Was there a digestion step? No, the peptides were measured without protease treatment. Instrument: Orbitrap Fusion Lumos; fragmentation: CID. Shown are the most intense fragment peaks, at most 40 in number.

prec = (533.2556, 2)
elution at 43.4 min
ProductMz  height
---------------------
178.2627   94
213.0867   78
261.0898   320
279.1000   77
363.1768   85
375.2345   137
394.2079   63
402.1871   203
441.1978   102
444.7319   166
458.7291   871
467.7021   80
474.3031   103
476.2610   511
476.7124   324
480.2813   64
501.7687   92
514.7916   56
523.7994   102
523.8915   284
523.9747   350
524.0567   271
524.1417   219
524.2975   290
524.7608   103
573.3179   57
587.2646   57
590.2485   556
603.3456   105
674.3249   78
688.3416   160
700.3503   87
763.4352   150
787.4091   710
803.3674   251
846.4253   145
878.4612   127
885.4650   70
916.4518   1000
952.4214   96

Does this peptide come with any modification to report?
No.

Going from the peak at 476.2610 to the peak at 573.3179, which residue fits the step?
For a gap of 97.0569, the match is proline (P), with residue mass 97.0528.

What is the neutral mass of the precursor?
1064.497 Da, i.e. (m/z − 1.00728) × 2.

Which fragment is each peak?
y2 +EM: 279.1000
y5 +PDV: 590.2485
y8 +PQH: 952.4214
y8²⁺: 476.7124
b4: 476.2610
b5 +P: 573.3179
b6 +D: 688.3416
b7 +V: 787.4091
b7²⁺: 394.2079
b8 +E: 916.4518
b8²⁺: 458.7291
y2-H2O: 261.0898
int PD: 213.0867
int PQH: 363.1768
int PDVE: 441.1978
int PQHPDV: 674.3249

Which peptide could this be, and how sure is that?
LPQHPDVEM, high, 99%
Probable co-eluting peptide: STDPSVLGKY/2 at m/z 533.77, with y4 480.2813, b6 587.2646, b7 700.3503, y7 763.4352, y8 878.4612, b9 885.4650